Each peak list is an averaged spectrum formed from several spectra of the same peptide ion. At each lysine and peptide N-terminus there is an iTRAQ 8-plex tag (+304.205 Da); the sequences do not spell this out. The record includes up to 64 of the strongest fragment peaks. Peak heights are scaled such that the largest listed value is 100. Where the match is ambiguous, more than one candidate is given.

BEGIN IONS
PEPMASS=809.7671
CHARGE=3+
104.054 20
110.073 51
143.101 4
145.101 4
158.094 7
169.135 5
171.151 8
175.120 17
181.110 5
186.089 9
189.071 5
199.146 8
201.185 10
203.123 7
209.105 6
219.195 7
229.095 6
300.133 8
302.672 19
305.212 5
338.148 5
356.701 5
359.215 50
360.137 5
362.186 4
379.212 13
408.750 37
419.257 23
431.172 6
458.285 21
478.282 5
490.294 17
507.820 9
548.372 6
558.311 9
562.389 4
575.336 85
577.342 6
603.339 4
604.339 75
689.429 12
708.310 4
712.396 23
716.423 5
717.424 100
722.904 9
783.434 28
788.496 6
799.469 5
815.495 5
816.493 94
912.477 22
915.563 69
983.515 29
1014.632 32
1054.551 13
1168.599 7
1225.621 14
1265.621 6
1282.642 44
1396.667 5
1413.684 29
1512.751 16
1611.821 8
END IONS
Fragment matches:
- 175.120: y1
- 379.212: y3
- 478.282: y4
- 575.336: y5
- 712.396: y6
- 356.701: y6²⁺
- 783.434: y7
- 912.477: y8
- 983.515: y9
- 1054.551: y10
- 1168.599: y11
- 1225.621: y12
- 1282.642: y13
- 1413.684: y14
- 1512.751: y15
- 1611.821: y16
- 419.257: b1
- 490.294: b2
- 604.339: b3
- 717.424: b4
- 816.493: b5
- 915.563: b6
- 1014.632: b7
- 158.094: y1-NH3
- 362.186: y3-NH3
- 558.311: y5-NH3
- 1265.621: y13-NH3
- 1396.667: y14-NH3
- 799.469: b5-NH3
- 689.429: a4
- 788.496: a5
- 171.151: int. VV-CO
- 181.110: int. AH-CO
- 186.089: int. AN
- 189.071: int. MG
- 199.146: int. VV
- 209.105: int. AH
- 229.095: int. GGN
- 300.133: int. GGNA
- 338.148: int. EAH
- 360.137: int. MGGN
- 104.054: imm(M)
- 110.073: imm(H)
- 305.212: tag ion
Potential peptides:
1. NANLVVVMGGNAAEAHPVGFR 99%
Modified residues: only the fixed ones; Calculated mass: 2426.2796 Da; Bonds covered: 19 of 20; Source protein: Formate dehydrogenase-O major subunit (fdoG, P32176); Organism: Escherichia coli; Stretches of unproven order: G19-F20

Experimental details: The sample material stems from Escherichia coli. Fragmentation = HCD.